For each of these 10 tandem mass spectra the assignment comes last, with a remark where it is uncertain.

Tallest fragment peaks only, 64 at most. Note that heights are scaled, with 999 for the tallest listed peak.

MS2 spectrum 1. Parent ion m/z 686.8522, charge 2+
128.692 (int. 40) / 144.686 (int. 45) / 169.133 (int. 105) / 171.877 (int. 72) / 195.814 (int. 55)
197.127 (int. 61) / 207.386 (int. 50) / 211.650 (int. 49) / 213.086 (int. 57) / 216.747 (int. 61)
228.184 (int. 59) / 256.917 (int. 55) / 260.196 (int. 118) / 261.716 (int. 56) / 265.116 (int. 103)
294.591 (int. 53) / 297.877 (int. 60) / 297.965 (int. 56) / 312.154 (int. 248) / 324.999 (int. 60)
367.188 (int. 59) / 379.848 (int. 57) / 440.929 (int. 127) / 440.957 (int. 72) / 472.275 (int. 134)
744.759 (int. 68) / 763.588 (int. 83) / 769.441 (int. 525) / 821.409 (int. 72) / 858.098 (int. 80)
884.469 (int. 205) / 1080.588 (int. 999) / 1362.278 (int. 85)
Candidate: EYPVDPSLPDIK
Certainty: probable, 90%
Competing matches: none in contention
PTMs: none
Monoisotopic mass: 1371.6922 Da
Precursor mass error: -1.7 ppm
Bonds covered: 5 of 11
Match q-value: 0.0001
Ion assignments:
169.133 int PV-CO
197.127 int PV
213.086 int DP
260.196 y2+
265.116 a2+
312.154 int PVD
472.275 y4+
769.441 y7+
884.469 y8+
1080.588 y10+

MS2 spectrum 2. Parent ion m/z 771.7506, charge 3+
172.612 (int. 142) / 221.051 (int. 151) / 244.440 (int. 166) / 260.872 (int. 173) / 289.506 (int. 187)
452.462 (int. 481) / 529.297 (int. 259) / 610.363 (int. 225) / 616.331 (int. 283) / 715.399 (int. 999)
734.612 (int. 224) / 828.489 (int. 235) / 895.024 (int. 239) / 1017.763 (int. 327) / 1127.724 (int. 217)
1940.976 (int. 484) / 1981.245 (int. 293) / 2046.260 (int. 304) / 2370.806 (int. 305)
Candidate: EGFSPGANLLTAVEVLVSGPIDK
Certainty: uncertain, 60%
Competing matches: none in contention
Ion assignments:
529.297 y5+
616.331 y6+
715.399 y7+
828.489 y8+

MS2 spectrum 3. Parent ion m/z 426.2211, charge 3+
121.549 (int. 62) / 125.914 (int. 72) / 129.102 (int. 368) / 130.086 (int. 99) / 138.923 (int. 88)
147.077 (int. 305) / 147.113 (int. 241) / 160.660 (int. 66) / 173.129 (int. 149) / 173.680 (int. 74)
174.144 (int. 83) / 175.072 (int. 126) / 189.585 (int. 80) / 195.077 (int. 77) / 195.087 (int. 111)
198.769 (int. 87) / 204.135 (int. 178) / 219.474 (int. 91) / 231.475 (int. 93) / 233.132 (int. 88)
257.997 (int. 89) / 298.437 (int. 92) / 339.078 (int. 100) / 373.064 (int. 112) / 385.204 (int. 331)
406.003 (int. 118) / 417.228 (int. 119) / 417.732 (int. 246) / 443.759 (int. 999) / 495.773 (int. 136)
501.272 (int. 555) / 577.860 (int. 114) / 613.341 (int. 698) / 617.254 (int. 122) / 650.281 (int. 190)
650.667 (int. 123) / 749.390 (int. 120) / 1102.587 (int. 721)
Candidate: SSTDGRPLSTAGK
Certainty: probable, 90%
Competing matches: none in contention
PTMs: none
Monoisotopic mass: 1275.6419 Da
Precursor mass error: -0.3 ppm
Bonds covered: 5 of 12
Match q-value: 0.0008
Ion assignments:
129.102 y1-H2O+
130.086 y1-NH3+
147.077 a2+
147.113 y1+
175.072 b2+
204.135 y2+
443.759 y9++
501.272 y10++
1102.587 y11+

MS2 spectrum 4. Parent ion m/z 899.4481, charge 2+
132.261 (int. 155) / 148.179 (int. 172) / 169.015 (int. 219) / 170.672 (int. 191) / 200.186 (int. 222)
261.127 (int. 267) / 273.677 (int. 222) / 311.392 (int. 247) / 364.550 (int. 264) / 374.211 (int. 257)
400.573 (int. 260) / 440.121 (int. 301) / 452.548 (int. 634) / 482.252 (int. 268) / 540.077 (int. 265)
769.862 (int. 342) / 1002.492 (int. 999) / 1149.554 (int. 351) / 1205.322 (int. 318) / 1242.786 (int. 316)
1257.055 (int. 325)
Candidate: M[+15.9949]LLFQFPEWSQDLK
Certainty: probable, 90%
Competing matches: none in contention
PTMs: oxidation on M1
Monoisotopic mass: 1796.8807 Da
Precursor mass error: +0.5 ppm
Bonds covered: 4 of 13
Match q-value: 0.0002
Ion assignments:
261.127 b2+
374.211 b3+
1002.492 y8+
1149.554 y9+

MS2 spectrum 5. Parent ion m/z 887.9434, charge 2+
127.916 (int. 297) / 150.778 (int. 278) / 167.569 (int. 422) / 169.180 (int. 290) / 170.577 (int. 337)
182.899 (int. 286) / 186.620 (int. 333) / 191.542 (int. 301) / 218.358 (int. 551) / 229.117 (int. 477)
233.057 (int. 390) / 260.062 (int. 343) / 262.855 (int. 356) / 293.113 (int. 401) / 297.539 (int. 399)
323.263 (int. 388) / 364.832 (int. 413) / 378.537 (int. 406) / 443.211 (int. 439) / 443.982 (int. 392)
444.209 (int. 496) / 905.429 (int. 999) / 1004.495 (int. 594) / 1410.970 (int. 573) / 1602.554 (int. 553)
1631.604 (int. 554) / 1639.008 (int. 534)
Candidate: DLVDINTVESQSQAAGK
Certainty: probable, 90%
Competing matches: none in contention
PTMs: none
Monoisotopic mass: 1773.8745 Da
Precursor mass error: -1.3 ppm
Bonds covered: 4 of 16
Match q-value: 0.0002
Ion assignments:
229.117 b2+
443.211 b4+
444.209 y9-H2O++
905.429 y9+
1004.495 y10+

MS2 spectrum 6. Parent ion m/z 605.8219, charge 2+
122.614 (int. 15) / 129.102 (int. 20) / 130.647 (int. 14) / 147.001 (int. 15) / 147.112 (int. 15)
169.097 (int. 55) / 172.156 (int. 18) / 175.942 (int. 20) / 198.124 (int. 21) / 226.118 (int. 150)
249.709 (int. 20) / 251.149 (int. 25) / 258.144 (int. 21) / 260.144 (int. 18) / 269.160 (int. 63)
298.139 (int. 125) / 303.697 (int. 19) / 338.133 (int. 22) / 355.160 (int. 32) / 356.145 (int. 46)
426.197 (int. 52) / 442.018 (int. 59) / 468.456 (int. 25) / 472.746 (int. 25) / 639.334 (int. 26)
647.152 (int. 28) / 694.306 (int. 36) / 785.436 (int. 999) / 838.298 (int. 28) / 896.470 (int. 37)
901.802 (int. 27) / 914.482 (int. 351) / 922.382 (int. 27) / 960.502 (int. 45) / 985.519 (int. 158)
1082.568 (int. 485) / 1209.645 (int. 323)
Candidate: AGPAEPEEVAIK
Certainty: probable, 90%
Competing matches: none in contention
PTMs: none
Monoisotopic mass: 1209.6241 Da
Precursor mass error: +4.2 ppm
Bonds covered: 5 of 11
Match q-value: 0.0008
Ion assignments:
129.102 y1-H2O+
147.112 y1+
169.097 int PA
198.124 a3+
226.118 b3+
298.139 int PAE
338.133 int EPE-H2O
355.160 int GPAE
356.145 int EPE
426.197 b5+
639.334 int PEEVAI
785.436 y7+
896.470 y8-H2O+
914.482 y8+
985.519 y9+
1082.568 y10+

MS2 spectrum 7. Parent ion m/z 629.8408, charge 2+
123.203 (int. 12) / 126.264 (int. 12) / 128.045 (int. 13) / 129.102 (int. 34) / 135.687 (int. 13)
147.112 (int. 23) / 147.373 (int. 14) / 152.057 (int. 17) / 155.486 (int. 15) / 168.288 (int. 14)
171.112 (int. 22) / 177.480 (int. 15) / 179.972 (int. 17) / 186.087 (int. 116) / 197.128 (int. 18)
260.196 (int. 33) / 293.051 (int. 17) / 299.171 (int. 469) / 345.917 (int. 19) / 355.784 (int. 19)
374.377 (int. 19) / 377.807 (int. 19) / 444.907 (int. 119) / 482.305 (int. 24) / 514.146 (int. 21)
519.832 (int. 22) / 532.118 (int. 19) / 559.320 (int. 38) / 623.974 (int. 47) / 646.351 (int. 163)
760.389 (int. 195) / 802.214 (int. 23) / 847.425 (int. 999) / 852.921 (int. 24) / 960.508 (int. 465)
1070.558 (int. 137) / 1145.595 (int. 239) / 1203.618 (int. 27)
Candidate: IGQLSNSNGQIK
Certainty: secure, 99%
Competing matches: none in contention
PTMs: none
Monoisotopic mass: 1257.6677 Da
Precursor mass error: -0.5 ppm
Bonds covered: 9 of 11
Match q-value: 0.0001
Ion assignments:
129.102 y1-H2O+
147.112 y1+
171.112 b2+
186.087 int GQ
260.196 y2+
299.171 b3+
559.320 y5+
646.351 y6+
760.389 y7+
847.425 y8+
960.508 y9+
1070.558 y10-H2O+
1145.595 y11+

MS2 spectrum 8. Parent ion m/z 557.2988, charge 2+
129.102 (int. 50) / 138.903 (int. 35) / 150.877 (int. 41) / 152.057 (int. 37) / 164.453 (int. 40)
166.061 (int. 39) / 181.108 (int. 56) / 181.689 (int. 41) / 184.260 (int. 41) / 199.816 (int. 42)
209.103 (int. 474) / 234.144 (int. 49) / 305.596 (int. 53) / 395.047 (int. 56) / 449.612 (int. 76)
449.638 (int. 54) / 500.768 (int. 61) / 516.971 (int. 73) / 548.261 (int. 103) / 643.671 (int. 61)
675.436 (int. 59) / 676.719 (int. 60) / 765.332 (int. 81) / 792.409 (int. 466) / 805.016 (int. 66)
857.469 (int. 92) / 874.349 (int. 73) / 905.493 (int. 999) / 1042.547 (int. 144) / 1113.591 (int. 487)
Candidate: AHLETTNLSK
Certainty: probable, 90%
Competing matches: none in contention
PTMs: none
Monoisotopic mass: 1112.5826 Da
Precursor mass error: +0.4 ppm
Bonds covered: 4 of 9
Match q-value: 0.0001
Ion assignments:
129.102 y1-H2O+
181.108 a2+
209.103 b2+
234.144 y2+
792.409 y7+
905.493 y8+
1042.547 y9+
1113.591 p+

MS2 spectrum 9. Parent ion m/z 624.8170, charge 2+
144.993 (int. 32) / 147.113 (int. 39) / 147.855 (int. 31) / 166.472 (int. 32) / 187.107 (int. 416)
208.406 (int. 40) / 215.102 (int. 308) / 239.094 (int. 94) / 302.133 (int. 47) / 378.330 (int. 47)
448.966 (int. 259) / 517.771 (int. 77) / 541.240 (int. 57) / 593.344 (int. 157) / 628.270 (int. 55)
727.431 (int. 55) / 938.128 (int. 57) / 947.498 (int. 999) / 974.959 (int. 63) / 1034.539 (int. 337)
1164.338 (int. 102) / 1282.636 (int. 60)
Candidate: DVSPQEWIFK
Certainty: probable, 90%
Competing matches: none in contention
PTMs: none
Monoisotopic mass: 1247.6186 Da
Precursor mass error: +0.6 ppm
Bonds covered: 4 of 9
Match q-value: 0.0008
Ion assignments:
147.113 y1+
187.107 a2+
215.102 b2+
302.133 b3+
517.771 y8++
541.240 int PQEW
593.344 y4+
947.498 y7+
1034.539 y8+

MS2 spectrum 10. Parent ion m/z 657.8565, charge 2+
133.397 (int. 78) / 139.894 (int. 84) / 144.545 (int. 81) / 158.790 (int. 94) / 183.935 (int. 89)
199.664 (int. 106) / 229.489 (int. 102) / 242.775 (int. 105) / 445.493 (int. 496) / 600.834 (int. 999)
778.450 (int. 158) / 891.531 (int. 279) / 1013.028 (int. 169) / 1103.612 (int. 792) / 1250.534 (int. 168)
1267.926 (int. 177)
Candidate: NPPDIVLYLDR
Certainty: probable, 90%
Competing matches: none in contention
PTMs: none
Monoisotopic mass: 1313.6980 Da
Precursor mass error: +0.4 ppm
Bonds covered: 4 of 10
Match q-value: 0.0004
Ion assignments:
600.834 y10++
778.450 y6+
891.531 y7+
1103.612 y9+

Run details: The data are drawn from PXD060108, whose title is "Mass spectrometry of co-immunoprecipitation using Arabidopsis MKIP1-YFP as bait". Sampled organism(s): Arabidopsis thaliana. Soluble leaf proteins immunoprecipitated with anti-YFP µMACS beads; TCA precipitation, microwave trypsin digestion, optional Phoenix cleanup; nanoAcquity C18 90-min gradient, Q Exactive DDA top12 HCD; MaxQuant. Digestion was done with trypsin. The mass spectrometer used for acquisition was Q Exactive. The software merged each recognised isotope cluster into one peak at charge 1.